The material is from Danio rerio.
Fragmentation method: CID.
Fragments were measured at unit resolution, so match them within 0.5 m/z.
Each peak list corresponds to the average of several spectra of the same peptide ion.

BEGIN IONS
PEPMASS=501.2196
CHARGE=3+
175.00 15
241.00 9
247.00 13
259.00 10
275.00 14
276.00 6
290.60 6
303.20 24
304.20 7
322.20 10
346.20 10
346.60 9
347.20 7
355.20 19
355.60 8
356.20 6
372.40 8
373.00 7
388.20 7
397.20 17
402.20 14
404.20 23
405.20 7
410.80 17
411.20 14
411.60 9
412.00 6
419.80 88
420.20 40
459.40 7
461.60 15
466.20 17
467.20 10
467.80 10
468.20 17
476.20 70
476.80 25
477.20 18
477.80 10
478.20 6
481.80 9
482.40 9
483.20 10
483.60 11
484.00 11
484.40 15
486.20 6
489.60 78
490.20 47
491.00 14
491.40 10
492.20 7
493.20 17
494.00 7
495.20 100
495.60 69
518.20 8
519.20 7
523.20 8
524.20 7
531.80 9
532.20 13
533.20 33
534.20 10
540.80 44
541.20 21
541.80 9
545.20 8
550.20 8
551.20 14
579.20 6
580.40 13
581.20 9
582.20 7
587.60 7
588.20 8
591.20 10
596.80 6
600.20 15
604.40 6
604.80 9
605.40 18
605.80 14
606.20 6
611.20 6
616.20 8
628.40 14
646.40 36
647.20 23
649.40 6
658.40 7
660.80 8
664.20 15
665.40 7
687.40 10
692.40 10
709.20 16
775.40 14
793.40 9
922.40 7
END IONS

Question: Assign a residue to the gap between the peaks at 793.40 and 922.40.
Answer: The gap comes to 129.00. The residue that fits is glutamate (E), residue mass 129.04.

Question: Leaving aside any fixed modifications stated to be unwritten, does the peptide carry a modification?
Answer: None to report.

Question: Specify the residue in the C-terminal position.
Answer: Arginine, R.

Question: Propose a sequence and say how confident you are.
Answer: EYEELEENYQR
ID confidence: very strong, 99%

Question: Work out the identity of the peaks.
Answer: 175.00 [y1]; 303.20 [y2]; 466.20 [y3]; 580.40 [y4]; 290.60 [y4^2]; 709.20 [y5]; 355.20 [y5^2]; 419.80 [y6^2]; 476.20 [y7^2]; 540.80 [y8^2]; 605.40 [y9^2]; 551.20 [b4]; 793.40 [b6]; 397.20 [b6^2]; 922.40 [b7]; 461.60 [b7^2]; 600.20 [b9^2]; 275.00 [b2-H2O]; 533.20 [b4-H2O]; 664.20 [b5 or b10^2]; 495.20 [precursor-H2O^3]; 534.20 [b4-H2O M+1]

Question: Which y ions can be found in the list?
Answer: y1, y2, y3, y4, y5, y6, y7, y8 and y9.

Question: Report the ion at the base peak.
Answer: m/z 495.20: precursor-H2O^3, the whole peptide after loss of water.

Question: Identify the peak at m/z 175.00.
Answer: Assignment for m/z 175.00: y1, i.e. the last residue (R), charge 1+.

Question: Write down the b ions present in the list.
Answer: b4, b6, b7 and b9.